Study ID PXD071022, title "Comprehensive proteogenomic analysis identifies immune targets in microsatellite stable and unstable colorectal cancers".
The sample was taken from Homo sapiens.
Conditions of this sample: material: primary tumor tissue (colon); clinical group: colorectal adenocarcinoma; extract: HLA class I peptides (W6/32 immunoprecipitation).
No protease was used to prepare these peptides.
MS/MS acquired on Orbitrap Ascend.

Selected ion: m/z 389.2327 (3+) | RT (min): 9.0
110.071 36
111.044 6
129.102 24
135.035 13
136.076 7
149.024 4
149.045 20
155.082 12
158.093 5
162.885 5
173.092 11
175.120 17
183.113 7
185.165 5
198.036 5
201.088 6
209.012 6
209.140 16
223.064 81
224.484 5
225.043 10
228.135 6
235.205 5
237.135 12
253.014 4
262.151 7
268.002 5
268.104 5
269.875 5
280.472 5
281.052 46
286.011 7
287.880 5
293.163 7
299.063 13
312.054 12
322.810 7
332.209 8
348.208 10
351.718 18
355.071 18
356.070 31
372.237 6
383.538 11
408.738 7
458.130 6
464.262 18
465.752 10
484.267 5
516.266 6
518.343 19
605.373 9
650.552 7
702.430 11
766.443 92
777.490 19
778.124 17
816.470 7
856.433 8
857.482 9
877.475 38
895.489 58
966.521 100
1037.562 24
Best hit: HVINPSKKSR (near certain)
Matched intensity: 19%
Backbone bonds with an ion: 7 of 9
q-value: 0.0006
Protein match: E3 ubiquitin-protein ligase ARIH1 (ARIH1, Q9Y4X5)
Order not shown by the fragments: H1-V2
Fragment assignments: 110.071 imm H, 518.343 y4, 464.262 b4, 351.718 y6(2+), 175.120 y1, 209.140 a2, 237.135 b2, 702.430 y6, 605.373 y5, 332.209 b3-H2O, 816.470 y7, 262.151 y2, 408.738 y7(2+), 372.237 y3-H2O, 158.093 y1-NH3